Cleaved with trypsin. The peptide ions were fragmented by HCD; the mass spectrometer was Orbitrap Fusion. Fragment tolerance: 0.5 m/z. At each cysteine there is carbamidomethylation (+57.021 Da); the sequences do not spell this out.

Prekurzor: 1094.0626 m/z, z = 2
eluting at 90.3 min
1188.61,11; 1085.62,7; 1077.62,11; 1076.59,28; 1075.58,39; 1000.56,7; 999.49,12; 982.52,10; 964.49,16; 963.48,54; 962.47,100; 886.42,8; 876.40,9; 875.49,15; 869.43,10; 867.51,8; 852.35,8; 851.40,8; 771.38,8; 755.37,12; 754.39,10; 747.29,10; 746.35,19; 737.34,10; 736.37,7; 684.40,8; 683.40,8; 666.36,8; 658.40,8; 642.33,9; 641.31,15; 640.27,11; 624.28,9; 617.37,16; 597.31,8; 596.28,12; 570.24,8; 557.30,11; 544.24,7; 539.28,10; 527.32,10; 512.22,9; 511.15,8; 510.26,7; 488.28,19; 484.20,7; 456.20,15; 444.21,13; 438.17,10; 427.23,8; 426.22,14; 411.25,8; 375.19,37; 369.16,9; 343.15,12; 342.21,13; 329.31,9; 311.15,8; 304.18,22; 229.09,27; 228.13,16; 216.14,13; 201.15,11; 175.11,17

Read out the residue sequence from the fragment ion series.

Neutral precursor mass: 2186.111 Da, from m/z 1094.0626 at charge 2+.

The y series goes from the C-terminus, and its starting value is water plus a proton (19.018):
y1 175.11: +156.09 = R
y2 304.18: +129.07 = E
y3 375.19: +71.01 = A
y4 488.28: +113.09 = L/I
y5 617.37: +129.09 = E
y6 746.35: +128.98 = E
y7 875.49: +129.14 = E
y8 962.47: +86.98 = S
y9 1075.58: +113.11 = L/I
y10 1188.61: +113.03 = L/I
Gap between the last y ion and the whole peptide (MH+): 998.51 = a gap, not read here

b ladder from the N-terminus, baseline proton = 1.007:
b2 229.09: +228.08 = perhaps D + L/I, or E + V, or M + P, or N + N (order unknown)
b3 342.21: +113.12 = L/I
b4 456.20: +113.99 = N
b5 557.30: +101.10 = T
b? 886.42: +329.12 = a gap, not read here
b? 999.49: +113.07 = L/I

From these steps alone: [gap 228.08]LNT[gap 329.12]LLLSEEELAER. L is written for L/I.

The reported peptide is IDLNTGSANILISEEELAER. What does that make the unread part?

ID weighs 228.111, for the gap of 228.08.
GSAN weighs 329.134, for the gap of 329.12.
Its calculated mass is 2186.107 Da, and the precursor gives 2186.111.

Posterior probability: 0.99
Ion assignments:
m/z 175.11: y1
m/z 304.18: y2
m/z 375.19: y3
m/z 488.28: y4
m/z 617.37: y5
m/z 746.35: y6
m/z 875.49: y7
m/z 962.47: y8
m/z 1075.58: y9
m/z 1188.61: y10
m/z 229.09: b2
m/z 342.21: b3
m/z 456.20: b4
m/z 557.30: b5
m/z 886.42: b9
m/z 999.49: b10
m/z 438.17: b4-H2O
m/z 539.28: b5-H2O
m/z 596.28: b6-H2O
m/z 683.40: b7-H2O
m/z 754.39: b8-H2O
m/z 755.37: b8-NH3
m/z 869.43: b9-NH3
m/z 982.52: b10-NH3
m/z 201.15: a2
m/z 747.29: y6 isotope
m/z 876.40: y7 isotope
m/z 963.48: y8 isotope
m/z 1000.56: b10 isotope
m/z 1076.59: y9 isotope